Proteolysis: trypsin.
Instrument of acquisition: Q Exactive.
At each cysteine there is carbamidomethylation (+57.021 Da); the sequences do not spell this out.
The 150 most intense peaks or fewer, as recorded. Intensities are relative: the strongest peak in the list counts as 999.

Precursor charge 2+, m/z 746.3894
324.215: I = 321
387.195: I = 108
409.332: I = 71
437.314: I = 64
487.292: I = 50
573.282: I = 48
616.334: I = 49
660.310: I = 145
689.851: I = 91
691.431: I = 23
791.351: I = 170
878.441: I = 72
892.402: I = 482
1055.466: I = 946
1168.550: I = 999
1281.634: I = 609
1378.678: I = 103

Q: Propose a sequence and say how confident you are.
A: LPILYTMSWPDR, very high

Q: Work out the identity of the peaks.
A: y(9) at 1168.550, y(8) at 1055.466, y(10) at 1281.634, y(7) at 892.402, y(6) at 791.351, y(5) at 660.310, y(3) at 387.195, y(11) at 1378.678, y(11)++ at 689.851, b(4) at 437.314, int(PILY) at 487.292, y(4) at 573.282

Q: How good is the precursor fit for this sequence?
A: The computed m/z is 746.3869; the error is therefore +3.4 ppm.

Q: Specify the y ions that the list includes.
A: y3, y4, y5, y6, y7, y8, y9, y10 and y11.

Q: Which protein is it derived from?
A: 1-deoxy-D-xylulose 5-phosphate reductoisomerase, chloroplastic (DXR, Q9XFS9), residues 347 to 358; it is shared, with other genes numbering 4.

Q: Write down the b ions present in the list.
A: b4.